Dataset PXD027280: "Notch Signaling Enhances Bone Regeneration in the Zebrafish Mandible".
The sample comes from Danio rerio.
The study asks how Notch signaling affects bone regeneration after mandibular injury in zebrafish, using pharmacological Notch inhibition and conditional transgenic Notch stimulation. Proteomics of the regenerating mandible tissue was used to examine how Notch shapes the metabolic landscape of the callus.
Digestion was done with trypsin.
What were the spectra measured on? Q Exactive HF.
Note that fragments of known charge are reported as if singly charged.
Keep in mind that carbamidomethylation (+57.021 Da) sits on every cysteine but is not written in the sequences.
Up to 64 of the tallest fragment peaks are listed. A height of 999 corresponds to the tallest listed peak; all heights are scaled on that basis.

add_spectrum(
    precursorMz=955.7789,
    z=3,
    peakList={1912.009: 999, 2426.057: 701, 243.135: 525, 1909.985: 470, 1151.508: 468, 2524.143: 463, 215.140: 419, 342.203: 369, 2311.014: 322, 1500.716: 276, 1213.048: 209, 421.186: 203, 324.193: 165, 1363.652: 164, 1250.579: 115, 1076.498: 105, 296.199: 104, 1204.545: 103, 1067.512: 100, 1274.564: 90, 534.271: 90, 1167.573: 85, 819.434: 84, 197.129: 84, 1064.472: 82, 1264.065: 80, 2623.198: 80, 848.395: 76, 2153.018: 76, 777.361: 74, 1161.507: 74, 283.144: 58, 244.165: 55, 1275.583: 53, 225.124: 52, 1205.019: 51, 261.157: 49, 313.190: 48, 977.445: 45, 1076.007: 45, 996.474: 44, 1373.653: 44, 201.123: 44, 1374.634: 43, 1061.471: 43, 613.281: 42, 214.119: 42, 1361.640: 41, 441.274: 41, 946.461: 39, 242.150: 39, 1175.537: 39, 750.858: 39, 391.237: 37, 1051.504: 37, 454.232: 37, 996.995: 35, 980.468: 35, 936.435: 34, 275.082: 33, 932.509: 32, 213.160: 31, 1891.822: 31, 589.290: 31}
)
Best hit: ELVVNCCTEFIHLVSSEANEICNK
Confidence: 99%
Next best: nothing close
Calculated mass: 2864.3143 Da
From protein: Protein Dr1 (dr1, Q08BR1)
Precursor neutral mass: 2864.315 Da
Fragment ions: b2 243.135 | y10 1151.508 | y21 2524.143 | a2 215.140 | b3 342.203 | y19 2311.014 | y13 1500.716 | y20++ 1213.048 | y3 421.186 | b3-H2O 324.193 | y12 1363.652 | y11 1250.579 | y4 534.271 | y9 1064.472 | y22 2623.198 | y7 848.395 | y6 777.361 | b2-H2O 225.124 | y2 261.157 | int(VVN) 313.190 | y8 977.445 | y18++ 1076.007 | int(VN) 214.119 | b4 441.274 | y13++ 750.858 | b16-NH3++ 936.435 | int(NC) 275.082 | int(LV) 213.160